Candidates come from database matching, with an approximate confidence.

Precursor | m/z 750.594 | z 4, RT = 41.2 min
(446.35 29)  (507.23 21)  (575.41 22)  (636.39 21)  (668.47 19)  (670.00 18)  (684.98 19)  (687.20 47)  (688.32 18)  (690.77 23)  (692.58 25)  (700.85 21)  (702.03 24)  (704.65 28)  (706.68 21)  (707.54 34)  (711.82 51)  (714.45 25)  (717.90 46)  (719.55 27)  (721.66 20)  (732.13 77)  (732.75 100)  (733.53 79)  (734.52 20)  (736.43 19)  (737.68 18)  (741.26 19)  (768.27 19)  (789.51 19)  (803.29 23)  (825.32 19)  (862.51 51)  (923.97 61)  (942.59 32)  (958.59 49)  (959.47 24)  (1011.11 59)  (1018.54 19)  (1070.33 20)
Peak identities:
446.35 y4
575.41 y5
862.51 y8
711.82 b14++
942.59 b28+++
1011.11 b20-H2O++
825.32 y16++ or b16++
Call: AESGDVPVYHHTGAVEQSSSVDGDETLGR (probable)
Molecular formula: C124H191N37O50
Theoretical neutral mass: 2998.3541 Da
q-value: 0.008
Observed mass: 2998.347 Da
Stretches of unproven order: A1-A14, V15-V21, D22-D24, T26-G28

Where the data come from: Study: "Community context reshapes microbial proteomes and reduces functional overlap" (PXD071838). Proteolytic enzyme: trypsin. The data were collected using CID fragmentation. Low-resolution MS/MS; allow 0.5 m/z on fragment masses.